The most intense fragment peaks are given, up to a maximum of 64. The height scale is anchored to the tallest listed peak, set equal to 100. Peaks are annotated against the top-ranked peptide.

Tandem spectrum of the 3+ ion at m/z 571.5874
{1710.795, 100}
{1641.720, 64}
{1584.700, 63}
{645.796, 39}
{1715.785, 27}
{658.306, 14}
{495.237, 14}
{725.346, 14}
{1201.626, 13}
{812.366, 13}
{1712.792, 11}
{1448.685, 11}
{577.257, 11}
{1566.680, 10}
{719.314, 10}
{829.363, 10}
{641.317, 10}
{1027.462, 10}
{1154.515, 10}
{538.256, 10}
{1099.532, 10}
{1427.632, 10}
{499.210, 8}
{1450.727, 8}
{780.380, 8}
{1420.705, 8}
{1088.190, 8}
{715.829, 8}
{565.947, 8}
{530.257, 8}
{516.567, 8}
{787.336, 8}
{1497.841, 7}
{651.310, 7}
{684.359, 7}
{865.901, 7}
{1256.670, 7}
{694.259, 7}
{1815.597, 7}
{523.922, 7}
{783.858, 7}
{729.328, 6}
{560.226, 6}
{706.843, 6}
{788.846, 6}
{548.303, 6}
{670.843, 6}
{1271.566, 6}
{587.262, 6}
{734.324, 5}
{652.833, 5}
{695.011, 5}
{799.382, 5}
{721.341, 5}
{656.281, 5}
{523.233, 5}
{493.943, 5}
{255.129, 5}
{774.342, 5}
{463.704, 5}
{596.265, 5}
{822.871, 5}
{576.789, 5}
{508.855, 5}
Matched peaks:
y5: 495.237
y6 +Y: 658.306
y7 +E: 787.336
y11²⁺: 577.257
y12²⁺ +H: 645.796
y13²⁺ +F: 719.314
y14 +F: 1584.700
y15 +G: 1641.720
b8: 829.363
b9²⁺ +P: 463.704
b15: 1566.680
y14-H2O²⁺: 783.858
y15-H2O²⁺: 812.366
Sequence: AGFFHPDGPEYSSSSK
Match confidence: 99%
Theoretical neutral mass: 1711.7478 Da
Mass error: -4.3 ppm
Bond coverage: 10 of 15
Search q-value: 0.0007
Observed mass: 1711.740 Da
Cleavage: one end was not made by the enzyme
Order not shown by the fragments: P6-G8

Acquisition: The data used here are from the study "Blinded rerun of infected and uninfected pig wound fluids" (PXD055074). The sample was obtained from Sus scrofa domesticus. Experimental condition: material: wound fluid from dressing; time: 24 hours post infection (day 1); extract: endogenous peptides (30 kDa filtrate). The peptides result from digestion with trypsin. The data come from timsTOF HT.